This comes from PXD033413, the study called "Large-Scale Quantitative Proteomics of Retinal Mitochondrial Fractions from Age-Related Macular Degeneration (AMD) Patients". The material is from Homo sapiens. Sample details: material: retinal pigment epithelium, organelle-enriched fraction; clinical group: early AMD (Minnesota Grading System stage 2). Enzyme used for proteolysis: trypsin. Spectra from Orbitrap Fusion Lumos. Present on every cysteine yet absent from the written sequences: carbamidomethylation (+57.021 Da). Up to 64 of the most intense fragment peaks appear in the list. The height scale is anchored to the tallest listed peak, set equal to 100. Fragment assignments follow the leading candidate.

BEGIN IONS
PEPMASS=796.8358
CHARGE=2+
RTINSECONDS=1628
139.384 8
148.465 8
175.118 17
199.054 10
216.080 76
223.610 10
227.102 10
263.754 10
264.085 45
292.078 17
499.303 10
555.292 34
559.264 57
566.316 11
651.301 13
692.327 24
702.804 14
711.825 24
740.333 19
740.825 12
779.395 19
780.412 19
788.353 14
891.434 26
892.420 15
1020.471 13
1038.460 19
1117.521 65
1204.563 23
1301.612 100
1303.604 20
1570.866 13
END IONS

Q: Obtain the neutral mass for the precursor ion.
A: 1591.657 Da [(m/z − 1.00728) × 2].

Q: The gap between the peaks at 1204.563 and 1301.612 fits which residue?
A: For a gap of 97.049, the match is proline (P), with residue mass 97.053.

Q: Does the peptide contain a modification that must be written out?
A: Negative.

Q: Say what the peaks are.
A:
175.118,y1 +R
692.327,y6
891.434,y8 +AQ
1020.471,y9 +E
1117.521,y10 +P
559.264,y10++
1204.563,y11 +S
1301.612,y12 +P
651.301,y12++
292.078,b2 +CM
264.085,a2

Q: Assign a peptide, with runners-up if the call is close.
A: CMPSPEAQSEETAR, 0.99